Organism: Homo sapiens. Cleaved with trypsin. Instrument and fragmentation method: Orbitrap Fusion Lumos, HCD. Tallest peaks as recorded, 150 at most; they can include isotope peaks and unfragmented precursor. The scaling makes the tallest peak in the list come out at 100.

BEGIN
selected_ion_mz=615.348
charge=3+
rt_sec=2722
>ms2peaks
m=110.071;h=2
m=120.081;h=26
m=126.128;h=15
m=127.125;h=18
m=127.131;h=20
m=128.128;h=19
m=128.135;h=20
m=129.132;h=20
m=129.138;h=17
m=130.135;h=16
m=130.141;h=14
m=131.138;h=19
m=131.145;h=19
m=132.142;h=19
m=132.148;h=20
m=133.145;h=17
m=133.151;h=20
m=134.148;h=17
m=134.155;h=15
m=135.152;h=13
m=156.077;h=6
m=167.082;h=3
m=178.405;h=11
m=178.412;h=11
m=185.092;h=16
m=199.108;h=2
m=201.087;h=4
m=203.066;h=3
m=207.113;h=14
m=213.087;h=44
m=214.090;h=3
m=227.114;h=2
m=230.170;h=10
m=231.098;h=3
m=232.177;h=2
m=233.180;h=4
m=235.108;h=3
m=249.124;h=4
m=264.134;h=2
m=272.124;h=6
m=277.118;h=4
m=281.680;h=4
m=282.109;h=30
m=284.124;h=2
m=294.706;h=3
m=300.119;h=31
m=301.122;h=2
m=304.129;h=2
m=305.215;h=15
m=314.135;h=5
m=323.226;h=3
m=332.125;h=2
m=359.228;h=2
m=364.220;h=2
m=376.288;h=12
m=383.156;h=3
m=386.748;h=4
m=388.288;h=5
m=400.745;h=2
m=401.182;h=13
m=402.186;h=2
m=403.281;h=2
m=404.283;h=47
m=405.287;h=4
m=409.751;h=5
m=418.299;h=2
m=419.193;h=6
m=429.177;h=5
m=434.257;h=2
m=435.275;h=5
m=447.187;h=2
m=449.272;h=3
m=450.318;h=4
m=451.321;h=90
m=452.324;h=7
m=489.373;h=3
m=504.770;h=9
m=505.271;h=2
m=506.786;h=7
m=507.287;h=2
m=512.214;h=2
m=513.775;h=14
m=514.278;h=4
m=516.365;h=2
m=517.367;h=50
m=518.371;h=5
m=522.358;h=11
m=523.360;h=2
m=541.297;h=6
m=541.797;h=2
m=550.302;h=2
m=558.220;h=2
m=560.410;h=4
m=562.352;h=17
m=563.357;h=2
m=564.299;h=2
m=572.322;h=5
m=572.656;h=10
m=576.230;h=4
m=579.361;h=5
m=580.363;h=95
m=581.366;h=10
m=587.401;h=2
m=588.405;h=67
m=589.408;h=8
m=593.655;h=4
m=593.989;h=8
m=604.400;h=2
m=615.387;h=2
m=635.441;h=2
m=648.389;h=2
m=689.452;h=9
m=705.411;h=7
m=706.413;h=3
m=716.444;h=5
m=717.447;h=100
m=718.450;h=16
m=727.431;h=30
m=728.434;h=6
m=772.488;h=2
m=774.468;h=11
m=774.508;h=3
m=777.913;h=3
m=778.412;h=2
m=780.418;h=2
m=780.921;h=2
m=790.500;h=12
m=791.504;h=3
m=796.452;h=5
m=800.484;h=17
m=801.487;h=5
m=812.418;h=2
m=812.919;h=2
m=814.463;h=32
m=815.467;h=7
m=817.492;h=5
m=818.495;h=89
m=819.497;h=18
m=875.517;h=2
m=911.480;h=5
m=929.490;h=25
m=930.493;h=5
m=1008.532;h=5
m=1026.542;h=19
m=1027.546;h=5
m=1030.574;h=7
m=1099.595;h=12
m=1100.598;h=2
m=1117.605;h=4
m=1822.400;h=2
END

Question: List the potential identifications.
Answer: [TMTpro]-VLAETPDSFEK[TMTpro]
Match confidence: secure

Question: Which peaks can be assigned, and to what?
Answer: 120.08 immonium F; 126.13 reporter ion; 127.13 reporter ion; 127.13 reporter ion; 128.13 reporter ion; 128.14 reporter ion; 129.13 reporter ion; 129.14 reporter ion; 130.14 reporter ion; 130.14 reporter ion; 131.14 reporter ion; 131.15 reporter ion; 132.14 reporter ion; 132.15 reporter ion; 133.15 reporter ion; 133.15 reporter ion; 134.15 reporter ion; 134.16 reporter ion; 135.15 reporter ion; 185.09 int(PD-28); 199.11 int(TP); 201.09 int(AE); 203.07 int(DS); 207.11 int(SF-28); 213.09 int(PD); 214.09 int(PD)+i; 231.10 int(ET); 235.11 int(SF); 249.12 int(FE-28); 277.12 int(FE); 281.68 y2-18^2; 282.11 int(PDS-18); 300.12 int(PDS); 301.12 int(PDS)+i; 305.22 tag ion; 314.14 int(TPD); 364.22 y3^2; 376.29 a1; 404.28 b1; 405.29 b1+i; 447.19 int(PDSF); 451.32 y1; 452.32 y1+i; 489.37 a2; 504.77 y6-18^2; 505.27 y6-18^2+i; 513.78 y6^2; 514.28 y6^2+i; 517.37 b2; 518.37 b2+i; 560.41 a3; 562.35 y2-18; 563.36 y2-18+i; 564.30 y7^2; 576.23 int(PDSFE); 580.36 y2; 581.37 y2+i; 588.41 b3; 589.41 b3+i; 689.45 a4; 717.45 b4; 718.45 b4+i; 727.43 y3; 728.43 y3+i; 790.50 a5; 791.50 a5+i; 796.45 y4-18; 800.48 b5-18; 801.49 b5-18+i; 814.46 y4; 815.47 y4+i; 818.50 b5; 819.50 b5+i; 911.48 y5-18; 929.49 y5; 930.49 y5+i; 1008.53 y6-18; 1026.54 y6; 1027.55 y6+i; 1030.57 b7; 1099.60 b8-18; 1100.60 b8-18+i; 1117.61 b8

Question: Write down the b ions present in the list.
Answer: b1, b2, b3, b4, b5, b7 and b8.

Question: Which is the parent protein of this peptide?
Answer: Nuclear pore complex protein Nup88 (NUP88, Q99567), residues 521 to 531.

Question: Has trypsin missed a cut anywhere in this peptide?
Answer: No, none.